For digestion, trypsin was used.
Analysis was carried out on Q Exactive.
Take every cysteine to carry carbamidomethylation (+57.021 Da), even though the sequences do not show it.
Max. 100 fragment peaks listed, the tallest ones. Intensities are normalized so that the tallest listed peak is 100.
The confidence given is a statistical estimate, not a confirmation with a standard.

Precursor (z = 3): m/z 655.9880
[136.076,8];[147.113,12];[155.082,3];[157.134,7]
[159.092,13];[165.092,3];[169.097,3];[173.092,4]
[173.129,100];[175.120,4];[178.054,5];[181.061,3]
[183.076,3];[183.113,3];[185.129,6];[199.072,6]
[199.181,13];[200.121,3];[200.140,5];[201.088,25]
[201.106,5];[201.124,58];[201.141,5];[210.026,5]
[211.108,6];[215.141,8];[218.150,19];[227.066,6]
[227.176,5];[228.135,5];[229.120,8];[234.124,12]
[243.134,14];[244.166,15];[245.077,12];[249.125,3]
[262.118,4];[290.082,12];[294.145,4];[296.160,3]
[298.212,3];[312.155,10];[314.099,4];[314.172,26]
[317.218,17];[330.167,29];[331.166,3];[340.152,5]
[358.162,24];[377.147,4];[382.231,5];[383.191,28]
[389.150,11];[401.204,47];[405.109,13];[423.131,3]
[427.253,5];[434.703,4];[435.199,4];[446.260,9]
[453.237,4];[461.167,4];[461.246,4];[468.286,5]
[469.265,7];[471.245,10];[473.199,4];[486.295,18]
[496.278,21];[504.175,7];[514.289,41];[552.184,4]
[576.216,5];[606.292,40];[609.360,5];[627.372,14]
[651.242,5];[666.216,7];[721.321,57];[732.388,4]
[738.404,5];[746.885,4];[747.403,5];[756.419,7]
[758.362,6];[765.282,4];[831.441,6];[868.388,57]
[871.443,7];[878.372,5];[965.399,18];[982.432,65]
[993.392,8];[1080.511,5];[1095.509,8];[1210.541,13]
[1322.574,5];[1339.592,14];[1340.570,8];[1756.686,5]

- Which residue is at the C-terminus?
  K, lysine.

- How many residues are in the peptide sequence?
  17 residues in total.

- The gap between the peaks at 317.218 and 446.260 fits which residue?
  The step is 129.042; glutamate (E) has residue mass 129.043 and matches it.

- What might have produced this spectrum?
  SLEALIEDINFDCEVAK [secure]

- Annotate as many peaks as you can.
  147.113 -> y1+, 157.134 -> int(AL-CO), 173.092 -> int(EA-CO), 173.129 -> a2+, 183.076 -> int(EA-H2O), 183.113 -> b2-H2O+, 185.129 -> int(AL), 199.181 -> int(LI-CO), 200.140 -> y2-H2O+, 201.088 -> int(EA), 201.124 -> b2+, 215.141 -> int(LE-CO), 218.150 -> y2+, 227.066 -> int(ED-H2O), 227.176 -> int(LI), 228.135 -> int(IN), 229.120 -> int(DI), 234.124 -> int(NF-CO), 243.134 -> int(LE), 245.077 -> int(ED), 262.118 -> int(NF), 290.082 -> int(CE), 296.160 -> int(LEA-H2O), 298.212 -> int(ALI), 312.155 -> b3-H2O+, 314.172 -> int(LEA), 317.218 -> y3+, 330.167 -> b3+, 340.152 -> int(IED-H2O), 358.162 -> int(IED), 377.147 -> int(NFD), 383.191 -> b4-H2O+, 389.150 -> int(CEV), 401.204 -> b4+, 405.109 -> int(DCE), 423.131 -> int(FDC), 427.253 -> int(LEAL), 446.260 -> y4+, 471.245 -> int(LIED), 486.295 -> a5+, 496.278 -> b5-H2O+, 504.175 -> int(DCEV), 514.289 -> b5+, 606.292 -> y5+, 609.360 -> b6-H2O+, 627.372 -> b6+, 721.321 -> y6+, 738.404 -> b7-H2O+, 756.419 -> b7+, 868.388 -> y7+, 871.443 -> b8+, 965.399 -> y8-NH3+, 982.432 -> y8+, 1095.509 -> y9+, 1210.541 -> y10+, 1339.592 -> y11+

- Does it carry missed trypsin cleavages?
  No, none.

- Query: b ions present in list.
  b2, b3, b4, b5, b6, b7 and b8.

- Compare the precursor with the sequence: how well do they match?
  Using the theoretical m/z of 655.9873, one obtains an error of +1.0 ppm.